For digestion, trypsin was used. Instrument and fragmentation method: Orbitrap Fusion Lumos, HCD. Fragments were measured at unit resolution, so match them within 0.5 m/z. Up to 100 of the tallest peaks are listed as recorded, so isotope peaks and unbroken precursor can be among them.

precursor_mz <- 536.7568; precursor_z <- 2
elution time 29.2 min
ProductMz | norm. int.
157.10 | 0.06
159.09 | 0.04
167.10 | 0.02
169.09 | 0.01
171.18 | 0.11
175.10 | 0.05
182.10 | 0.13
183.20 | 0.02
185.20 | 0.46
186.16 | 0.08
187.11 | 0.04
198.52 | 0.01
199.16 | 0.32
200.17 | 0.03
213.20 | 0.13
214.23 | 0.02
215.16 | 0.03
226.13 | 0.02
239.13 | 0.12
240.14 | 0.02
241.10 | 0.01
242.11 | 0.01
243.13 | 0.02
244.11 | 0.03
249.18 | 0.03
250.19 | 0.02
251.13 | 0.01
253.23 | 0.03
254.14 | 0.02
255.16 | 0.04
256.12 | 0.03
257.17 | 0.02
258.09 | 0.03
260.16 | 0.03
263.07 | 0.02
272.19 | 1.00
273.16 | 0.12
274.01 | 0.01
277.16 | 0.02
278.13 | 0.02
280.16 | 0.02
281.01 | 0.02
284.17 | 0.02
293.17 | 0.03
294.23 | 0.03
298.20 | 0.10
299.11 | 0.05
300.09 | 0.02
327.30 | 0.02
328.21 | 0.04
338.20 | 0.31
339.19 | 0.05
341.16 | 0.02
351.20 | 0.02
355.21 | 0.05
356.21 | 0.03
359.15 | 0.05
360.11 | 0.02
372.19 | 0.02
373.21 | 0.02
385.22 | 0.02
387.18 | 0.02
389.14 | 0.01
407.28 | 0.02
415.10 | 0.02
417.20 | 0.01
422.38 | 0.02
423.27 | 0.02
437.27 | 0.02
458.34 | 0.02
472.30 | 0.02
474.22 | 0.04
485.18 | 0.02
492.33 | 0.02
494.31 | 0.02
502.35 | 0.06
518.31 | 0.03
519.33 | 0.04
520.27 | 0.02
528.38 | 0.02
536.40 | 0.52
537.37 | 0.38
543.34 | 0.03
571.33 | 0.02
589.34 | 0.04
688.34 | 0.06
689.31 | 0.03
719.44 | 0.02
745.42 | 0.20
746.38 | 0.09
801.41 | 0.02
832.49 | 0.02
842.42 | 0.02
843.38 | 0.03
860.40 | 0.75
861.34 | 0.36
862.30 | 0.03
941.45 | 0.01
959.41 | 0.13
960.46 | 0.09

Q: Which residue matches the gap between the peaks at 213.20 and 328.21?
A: The residue mass of aspartate (D) is 115.03, which matches the gap of 115.01.

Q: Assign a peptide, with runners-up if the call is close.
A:
1. IVDGWDDPR - 0.99

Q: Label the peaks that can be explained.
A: 157.10 y1-H2O+, 159.09 imm W, 175.10 y1+, 185.20 a2+, 213.20 b2+, 255.16 y2-NH3+, 272.19 y2+, 328.21 b3+, 373.21 y6++, 387.18 y3+, 502.35 y4+, 543.34 a5+, 571.33 b5+, 688.34 y5+, 689.31 y5+ isotope, 745.42 y6+, 746.38 y6+ isotope, 801.41 b7+, 842.42 y7-H2O+, 843.38 y7-NH3+, 860.40 y7+, 861.34 y7+ isotope, 959.41 y8+, 960.46 y8+ isotope

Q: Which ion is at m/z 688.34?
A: m/z 688.34 is assigned as y5+, that is, the last 5 residues (WDDPR), charge 1+.

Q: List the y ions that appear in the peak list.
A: y1, y2, y3, y4, y5, y6, y7 and y8.

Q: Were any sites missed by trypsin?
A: No site was missed.

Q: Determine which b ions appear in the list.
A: b2, b3, b5 and b7.